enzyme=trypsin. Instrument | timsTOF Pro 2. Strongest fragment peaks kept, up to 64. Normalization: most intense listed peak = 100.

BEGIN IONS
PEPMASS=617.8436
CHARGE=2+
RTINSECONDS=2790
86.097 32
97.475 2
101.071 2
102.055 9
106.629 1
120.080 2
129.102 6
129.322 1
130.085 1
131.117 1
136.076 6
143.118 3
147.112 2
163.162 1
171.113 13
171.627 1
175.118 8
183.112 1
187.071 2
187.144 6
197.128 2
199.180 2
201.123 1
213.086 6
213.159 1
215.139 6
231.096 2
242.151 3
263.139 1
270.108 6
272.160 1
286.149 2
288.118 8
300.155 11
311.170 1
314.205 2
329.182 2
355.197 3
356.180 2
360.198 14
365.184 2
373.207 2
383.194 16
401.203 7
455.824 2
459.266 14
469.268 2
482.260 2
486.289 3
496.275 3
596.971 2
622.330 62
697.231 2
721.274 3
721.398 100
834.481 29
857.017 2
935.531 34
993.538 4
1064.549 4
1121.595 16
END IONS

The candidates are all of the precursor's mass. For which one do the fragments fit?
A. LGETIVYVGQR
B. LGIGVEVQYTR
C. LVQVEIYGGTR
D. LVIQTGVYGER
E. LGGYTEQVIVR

Choice A (LGETIVYVGQR). Looking at matched b and y ions, we get 11 for A, 3 for B, 3 for C, 3 for D and 3 for E.

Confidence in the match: very high, 99%
Peak identities: Imm-L/I 86.097; Imm-Q 101.071; Imm-E 102.055; Imm-Y 136.076; a2 143.118; b2 171.113; y1 175.118; internal GE 187.071; internal TI-CO 187.144; internal TI-H2O 197.128; internal ET-H2O 213.086; internal IV 213.159; internal TI 215.139; internal ET 231.096; internal VY 263.139; internal GET-H2O 270.108; a3 272.160; y2-NH3 286.149; internal GET 288.118; b3 300.155; internal TIV 314.205; y3 360.198; a4 373.207; b4-H2O 383.194; b4 401.203; y4 459.266; b5-H2O 496.275; y5 622.330; y6 721.398; y7 834.481; y8 935.531; y10 1121.595